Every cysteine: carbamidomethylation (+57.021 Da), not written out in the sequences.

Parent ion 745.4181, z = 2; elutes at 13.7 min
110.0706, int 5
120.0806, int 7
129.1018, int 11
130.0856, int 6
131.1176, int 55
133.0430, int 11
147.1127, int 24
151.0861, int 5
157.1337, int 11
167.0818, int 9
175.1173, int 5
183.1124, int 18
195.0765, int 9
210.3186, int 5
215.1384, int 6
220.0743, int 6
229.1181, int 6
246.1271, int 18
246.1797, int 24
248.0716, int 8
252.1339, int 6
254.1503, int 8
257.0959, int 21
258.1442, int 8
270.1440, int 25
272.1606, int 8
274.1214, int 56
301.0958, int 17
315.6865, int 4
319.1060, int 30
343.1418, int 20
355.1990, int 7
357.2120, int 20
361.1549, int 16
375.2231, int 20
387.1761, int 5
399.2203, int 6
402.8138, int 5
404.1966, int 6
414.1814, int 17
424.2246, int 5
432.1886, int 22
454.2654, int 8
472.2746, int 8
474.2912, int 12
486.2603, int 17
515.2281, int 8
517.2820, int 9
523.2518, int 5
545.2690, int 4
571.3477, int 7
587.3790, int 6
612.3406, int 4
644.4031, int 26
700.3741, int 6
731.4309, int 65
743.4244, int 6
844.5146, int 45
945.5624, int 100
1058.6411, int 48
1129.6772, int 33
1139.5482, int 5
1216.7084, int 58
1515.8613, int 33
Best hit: LCSALTLSGLVEVK - 0.99
PTMs: only the fixed ones
Share of listed intensity explained: 71%
Order not shown by the fragments: L1-C2
Identified fragments: {"y9": 945.5624, "y7": 731.4309, "y12": 1216.7084, "b2": 274.1214, "y10": 1058.6411, "y8": 844.5146, "y11": 1129.6772, "CSA internal": 319.1060, "y6": 644.4031, "y1": 147.1127, "y2": 246.1797, "b4": 432.1886, "b3-18": 343.1418, "y3": 375.2231, "y3-18": 357.2120, "a2": 246.1271, "CSA-18 internal": 301.0958, "b4-18": 414.1814, "b3": 361.1549, "y4": 474.2912, "Imm-C(cam)": 133.0430, "y1-18": 129.1018, "a5": 517.2820, "CS internal": 248.0716, "SAL internal": 272.1606, "SAL-18 internal": 254.1503, "LSG internal": 258.1442, "a4": 404.1966, "y1-17": 130.0856, "y5": 587.3790, "GLVE internal": 399.2203, "VE internal": 229.1181, "CS-28 internal": 220.0743, "LT internal": 215.1384, "b5": 545.2690}

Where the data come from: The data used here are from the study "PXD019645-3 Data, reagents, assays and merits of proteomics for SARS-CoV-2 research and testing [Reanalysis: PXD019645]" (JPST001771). Conditions of this sample: material: cells. The proteins were cleaved with trypsin. The mass spectrometer was Orbitrap Fusion Lumos.